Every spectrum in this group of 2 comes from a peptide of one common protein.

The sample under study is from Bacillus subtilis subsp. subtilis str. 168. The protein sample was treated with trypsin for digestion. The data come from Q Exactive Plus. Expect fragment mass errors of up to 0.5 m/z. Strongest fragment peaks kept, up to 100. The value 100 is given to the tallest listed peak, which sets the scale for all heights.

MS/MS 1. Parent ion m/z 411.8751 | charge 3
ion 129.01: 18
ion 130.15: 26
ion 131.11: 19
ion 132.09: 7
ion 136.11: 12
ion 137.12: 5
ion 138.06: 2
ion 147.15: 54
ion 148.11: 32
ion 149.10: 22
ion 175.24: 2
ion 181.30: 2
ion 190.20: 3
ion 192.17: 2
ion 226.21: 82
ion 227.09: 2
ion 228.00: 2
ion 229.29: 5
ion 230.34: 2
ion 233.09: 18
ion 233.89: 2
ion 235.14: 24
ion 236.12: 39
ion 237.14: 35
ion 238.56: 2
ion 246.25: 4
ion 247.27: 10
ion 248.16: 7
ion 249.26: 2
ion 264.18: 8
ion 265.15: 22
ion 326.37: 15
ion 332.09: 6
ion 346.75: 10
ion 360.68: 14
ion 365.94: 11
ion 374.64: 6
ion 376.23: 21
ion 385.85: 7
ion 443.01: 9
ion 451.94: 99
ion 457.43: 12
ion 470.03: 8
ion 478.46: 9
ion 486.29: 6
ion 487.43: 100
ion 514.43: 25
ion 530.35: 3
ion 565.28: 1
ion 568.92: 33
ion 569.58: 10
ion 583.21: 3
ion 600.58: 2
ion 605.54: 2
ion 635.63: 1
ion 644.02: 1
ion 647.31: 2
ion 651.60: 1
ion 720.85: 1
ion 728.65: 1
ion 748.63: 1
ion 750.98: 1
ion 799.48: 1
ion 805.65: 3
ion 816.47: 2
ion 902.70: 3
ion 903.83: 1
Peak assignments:
- y4, 457.43
- y4++, 229.29
- y5, 514.43
- y6++, 326.37
- y8, 805.65
- y9, 902.70
- y9++, 451.94
- y10++, 487.43
- y11++, 568.92
- b5, 486.29
- b11++, 530.35
- Imm-Y, 136.11
- y9 M+1, 903.83
Best hit: PYAPGPHGPGQR [confident, 99%]

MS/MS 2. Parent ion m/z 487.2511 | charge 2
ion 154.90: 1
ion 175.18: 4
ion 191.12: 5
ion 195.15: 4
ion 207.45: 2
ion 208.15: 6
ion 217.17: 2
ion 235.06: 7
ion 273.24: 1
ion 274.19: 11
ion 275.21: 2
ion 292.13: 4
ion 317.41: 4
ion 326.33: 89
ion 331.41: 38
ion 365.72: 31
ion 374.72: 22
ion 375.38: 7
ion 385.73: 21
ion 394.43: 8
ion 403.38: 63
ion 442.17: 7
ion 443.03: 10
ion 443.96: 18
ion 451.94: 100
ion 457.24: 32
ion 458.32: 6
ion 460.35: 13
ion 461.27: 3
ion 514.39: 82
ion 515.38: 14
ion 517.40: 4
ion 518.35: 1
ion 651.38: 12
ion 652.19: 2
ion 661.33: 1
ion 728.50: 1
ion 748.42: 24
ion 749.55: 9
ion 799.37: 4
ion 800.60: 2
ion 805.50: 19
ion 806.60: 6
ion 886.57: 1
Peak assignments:
- y1, 175.18
- y4, 457.24
- y5, 514.39
- y6, 651.38
- y6++, 326.33
- y7, 748.42
- y7++, 374.72
- y8, 805.50
- y8++, 403.38
- y9++, 451.94
- b5, 460.35
- b6, 517.40
- b9, 799.37
- b3-H2O, 208.15
- b5-H2O, 442.17
- y4 M+1, 458.32
- b5 M+1, 461.27
- y5 M+1, 515.38
- b6 M+1, 518.35
- y6 M+1, 652.19
- y7 M+1, 749.55
- y8 M+1, 806.60
Best hit: APGPHGPGQR [confident, 99%]

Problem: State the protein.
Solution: Small ribosomal subunit protein uS4 (rpsD, P21466).

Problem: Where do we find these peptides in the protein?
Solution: PYAPGPHGPGQR (30-41), APGPHGPGQR (32-41).

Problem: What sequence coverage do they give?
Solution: Of the 200 residues in the protein, the peptides cover 12, or 6%.